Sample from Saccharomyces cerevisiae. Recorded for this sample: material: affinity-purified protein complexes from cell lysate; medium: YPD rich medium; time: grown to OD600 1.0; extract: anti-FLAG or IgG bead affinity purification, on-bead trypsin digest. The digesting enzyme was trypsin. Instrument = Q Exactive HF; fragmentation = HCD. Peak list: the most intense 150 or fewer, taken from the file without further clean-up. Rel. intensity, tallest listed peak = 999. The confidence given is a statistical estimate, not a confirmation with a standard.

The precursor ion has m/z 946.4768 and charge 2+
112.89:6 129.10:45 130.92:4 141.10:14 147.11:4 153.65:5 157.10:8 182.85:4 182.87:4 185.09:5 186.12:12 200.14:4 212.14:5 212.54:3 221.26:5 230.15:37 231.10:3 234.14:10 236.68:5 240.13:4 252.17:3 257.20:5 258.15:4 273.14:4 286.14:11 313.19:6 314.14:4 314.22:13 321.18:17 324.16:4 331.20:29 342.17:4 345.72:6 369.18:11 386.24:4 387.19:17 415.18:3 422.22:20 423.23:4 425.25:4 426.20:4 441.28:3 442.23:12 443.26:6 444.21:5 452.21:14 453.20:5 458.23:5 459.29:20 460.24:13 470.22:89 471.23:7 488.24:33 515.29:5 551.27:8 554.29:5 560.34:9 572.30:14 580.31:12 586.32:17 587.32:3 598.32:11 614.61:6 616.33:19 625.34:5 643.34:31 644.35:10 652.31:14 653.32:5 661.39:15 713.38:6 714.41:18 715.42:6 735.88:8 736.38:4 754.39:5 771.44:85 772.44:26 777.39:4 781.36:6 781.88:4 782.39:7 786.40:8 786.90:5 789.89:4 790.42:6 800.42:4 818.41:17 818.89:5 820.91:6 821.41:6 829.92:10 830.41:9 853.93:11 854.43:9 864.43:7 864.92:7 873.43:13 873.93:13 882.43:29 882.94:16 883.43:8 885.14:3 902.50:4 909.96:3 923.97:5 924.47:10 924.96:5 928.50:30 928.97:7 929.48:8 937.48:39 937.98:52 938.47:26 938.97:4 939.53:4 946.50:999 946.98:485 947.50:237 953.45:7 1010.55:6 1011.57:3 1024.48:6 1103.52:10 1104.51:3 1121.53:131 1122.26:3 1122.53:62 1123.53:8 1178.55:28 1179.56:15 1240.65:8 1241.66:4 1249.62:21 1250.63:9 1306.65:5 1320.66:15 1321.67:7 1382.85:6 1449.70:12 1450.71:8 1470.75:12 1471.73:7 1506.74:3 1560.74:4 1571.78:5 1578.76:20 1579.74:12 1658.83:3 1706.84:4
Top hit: (+57.02)-KKEEAKPAATETETSSK
Assignment confidence: medium
Also possible: K(+57.02)KEEAKPAATETETSSK - very low
Too few site-determining ions to place the modification firmly.
Protein match: Elongation factor 1-gamma 1 (CAM1, P29547)
Protein positions: 236-252
Protein's organism: Saccharomyces cerevisiae
Precursor neutral mass: 1890.939 Da
Labelled peaks, taking the likeliest candidate: y(1) = 147.11, y(2) = 234.14, y(3) = 321.18, y(4) = 422.22, y(5) = 551.27, y(6) = 652.31, y(7) = 781.36, y(9) = 953.45, y(10) = 1024.48, y(11) = 1121.53, y(12) = 1249.62, y(13) = 1320.66, y(14) = 1449.70, y(15) = 1578.76, y(15)²⁺ = 789.89, y(16) = 1706.84, y(16)²⁺ = 853.93, b(1) = 186.12, b(2) = 314.22, b(3) = 443.26, b(4) = 572.30, b(5) = 643.34, b(6) = 771.44, b(8) = 939.53, b(9) = 1010.55, b(11) = 1240.65, b(13) = 1470.75, b(13)²⁺ = 735.88, b(14) = 1571.78, b(14)²⁺ = 786.40, b(15) = 1658.83, b(15)²⁺ = 829.92, b(16)²⁺ = 873.43, y(1)-H2O = 129.10, y(11)-H2O = 1103.52, y(11)-NH3 = 1104.51, y(15)-H2O = 1560.74, b(3)-H2O = 425.25, b(4)-H2O = 554.29, b(5)-H2O = 625.34, b(14)-H2O²⁺ = 777.39, b(15)-H2O²⁺ = 820.91, b(16)-H2O²⁺ = 864.43, precursor-H2O²⁺ = 937.48, precursor-NH3²⁺ = 937.98, internal AK = 200.14, internal KE-CO = 230.15, internal TE = 231.10, internal PAA = 240.13, internal KE = 258.15, internal KEE-H2O = 369.18, internal KEE = 387.19, internal KEEA = 458.23, internal PAATE = 470.22, y(4) 13C = 423.23, internal PAATE 13C = 471.23, b(5) 13C = 644.35, y(6) 13C = 653.32, b(13)²⁺ 13C = 736.38, b(6) 13C = 772.44, b(14)²⁺ 13C = 786.90, b(15)-H2O²⁺ 13C = 821.41, b(15)²⁺ 13C = 830.41, y(16)²⁺ 13C = 854.43, b(16)-H2O²⁺ 13C = 864.92, b(16)²⁺ 13C = 873.93, precursor-NH3²⁺ 13C = 938.47, precursor-NH3²⁺ 13C2 = 938.97, y(11) 13C = 1122.53, y(11) 13C2 = 1123.53, b(11) 13C = 1241.66, y(12) 13C = 1250.63, y(13) 13C = 1321.67, y(14) 13C = 1450.71